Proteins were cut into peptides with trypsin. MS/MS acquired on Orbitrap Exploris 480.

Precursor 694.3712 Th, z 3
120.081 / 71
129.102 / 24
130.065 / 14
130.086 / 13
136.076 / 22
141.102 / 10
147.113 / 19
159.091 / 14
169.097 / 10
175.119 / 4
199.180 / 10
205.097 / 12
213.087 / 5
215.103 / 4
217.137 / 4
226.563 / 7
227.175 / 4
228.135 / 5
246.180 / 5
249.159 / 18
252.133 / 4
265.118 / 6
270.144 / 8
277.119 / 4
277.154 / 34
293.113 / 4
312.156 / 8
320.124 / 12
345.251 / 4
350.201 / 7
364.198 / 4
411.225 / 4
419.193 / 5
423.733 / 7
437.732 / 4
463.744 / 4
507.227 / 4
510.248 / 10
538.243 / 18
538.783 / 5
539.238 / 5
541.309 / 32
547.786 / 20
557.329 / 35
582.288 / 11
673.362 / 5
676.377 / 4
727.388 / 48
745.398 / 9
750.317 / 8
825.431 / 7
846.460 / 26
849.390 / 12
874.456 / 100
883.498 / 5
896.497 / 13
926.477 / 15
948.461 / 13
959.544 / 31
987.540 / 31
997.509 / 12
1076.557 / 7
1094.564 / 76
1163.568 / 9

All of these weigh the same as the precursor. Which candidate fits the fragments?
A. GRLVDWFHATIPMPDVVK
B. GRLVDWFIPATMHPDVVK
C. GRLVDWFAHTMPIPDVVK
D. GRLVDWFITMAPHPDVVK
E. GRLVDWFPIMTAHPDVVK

Answer: B (GRLVDWFIPATMHPDVVK).

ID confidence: very high
Annotation: 147.113 y1, 246.180 y2, 345.251 y3, 557.329 y5, 825.431 y7, 926.477 y8, 463.744 y8^2, 997.509 y9, 1094.564 y10, 547.786 y10^2, 541.309 b5, 727.388 b6, 364.198 b6^2, 874.456 b7, 437.732 b7^2, 987.540 b8, 129.102 y1-18, 130.086 y1-17, 676.377 y6-18, 1076.557 y10-18, 538.783 y10-18^2, 846.460 a7, 959.544 a8, 141.102 PA-28 internal, 169.097 PA internal, 213.087 PD internal, 215.103 VD internal, 252.133 PAT-18 internal, 270.144 PAT internal, 312.156 PDV internal, 411.225 PDVV internal, 538.243 PATMH internal, 120.081 immonium F, 159.091 immonium W